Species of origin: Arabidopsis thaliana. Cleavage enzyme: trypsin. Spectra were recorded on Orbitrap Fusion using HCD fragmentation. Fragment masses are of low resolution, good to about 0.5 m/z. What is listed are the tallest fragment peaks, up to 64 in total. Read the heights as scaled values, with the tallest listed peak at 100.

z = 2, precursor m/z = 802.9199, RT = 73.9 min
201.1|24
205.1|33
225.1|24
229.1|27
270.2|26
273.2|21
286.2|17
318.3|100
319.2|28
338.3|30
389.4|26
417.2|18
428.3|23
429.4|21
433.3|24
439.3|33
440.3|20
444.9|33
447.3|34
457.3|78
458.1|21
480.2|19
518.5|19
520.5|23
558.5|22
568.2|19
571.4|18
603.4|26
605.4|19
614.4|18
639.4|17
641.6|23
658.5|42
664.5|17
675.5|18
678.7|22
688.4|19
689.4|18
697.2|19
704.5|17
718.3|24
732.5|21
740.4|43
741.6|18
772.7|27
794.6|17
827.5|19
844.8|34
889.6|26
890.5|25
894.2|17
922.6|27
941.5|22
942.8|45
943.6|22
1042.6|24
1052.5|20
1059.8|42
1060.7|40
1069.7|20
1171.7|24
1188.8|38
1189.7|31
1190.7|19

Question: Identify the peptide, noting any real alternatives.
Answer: FGIVEGLMTTVHSIT
Match confidence: very strong, 99%

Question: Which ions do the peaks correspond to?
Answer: 205.1 = b2, 318.3 = b3, 389.4 = a4, 417.2 = b4, 457.3 = y4, 518.5 = a5, 603.4 = b6, 639.4 = y6-H2O, 889.6 = y8, 1059.8 = y10, 1188.8 = y11, 1189.7 = y11 iso1

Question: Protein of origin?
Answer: Glyceraldehyde-3-phosphate dehydrogenase GAPC2, cytosolic (GAPC2, Q9FX54), residues 172 to 186 (other genes whose proteins hold it: 6).

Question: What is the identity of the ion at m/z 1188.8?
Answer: The identity of the m/z 1188.8 peak is y11: the last 11 residues (EGLMTTVHSIT), charge 1+.

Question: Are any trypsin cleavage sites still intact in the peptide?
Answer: No missed sites.